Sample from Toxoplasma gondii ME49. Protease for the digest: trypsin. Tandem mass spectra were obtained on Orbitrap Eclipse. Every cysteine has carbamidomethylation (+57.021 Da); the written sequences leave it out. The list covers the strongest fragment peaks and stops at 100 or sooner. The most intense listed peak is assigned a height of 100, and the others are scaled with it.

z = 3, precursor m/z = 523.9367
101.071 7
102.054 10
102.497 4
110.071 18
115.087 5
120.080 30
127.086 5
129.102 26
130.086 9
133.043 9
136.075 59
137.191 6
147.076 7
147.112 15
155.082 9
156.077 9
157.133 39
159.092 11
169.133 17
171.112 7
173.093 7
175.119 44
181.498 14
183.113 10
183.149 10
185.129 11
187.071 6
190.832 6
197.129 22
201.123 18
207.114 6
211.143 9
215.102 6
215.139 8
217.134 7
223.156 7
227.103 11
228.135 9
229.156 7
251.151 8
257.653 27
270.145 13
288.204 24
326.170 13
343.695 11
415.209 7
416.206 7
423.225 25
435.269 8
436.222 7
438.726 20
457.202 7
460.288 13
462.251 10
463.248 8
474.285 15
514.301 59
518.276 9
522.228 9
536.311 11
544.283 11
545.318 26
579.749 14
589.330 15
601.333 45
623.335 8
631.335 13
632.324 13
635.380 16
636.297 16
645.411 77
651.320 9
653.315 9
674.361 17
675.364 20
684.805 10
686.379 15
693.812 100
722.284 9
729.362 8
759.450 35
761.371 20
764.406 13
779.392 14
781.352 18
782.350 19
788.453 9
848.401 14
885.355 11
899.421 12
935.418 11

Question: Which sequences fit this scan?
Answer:
1. VPPLDISSCSPELR - confident, 99%

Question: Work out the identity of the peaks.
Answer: {"immonium E": 102.054, "immonium C(cam)": 133.043, "a2": 169.133, "y1": 175.119, "b2": 197.129, "y4(2+)": 257.653, "y2": 288.204, "internal PLD": 326.170, "internal PPLD": 423.225, "y4": 514.301, "internal PPLDI": 536.311, "y5": 601.333, "b6": 635.380, "y6": 761.371, "y7": 848.401, "y8": 935.418}

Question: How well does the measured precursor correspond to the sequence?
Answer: The m/z calculates to 523.9362, so the error is +0.9 ppm.

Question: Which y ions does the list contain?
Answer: y1, y2, y4, y5, y6, y7 and y8.

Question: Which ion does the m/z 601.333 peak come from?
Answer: That peak, m/z 601.333, is y5: the last 5 residues (SPELR), charge 1+.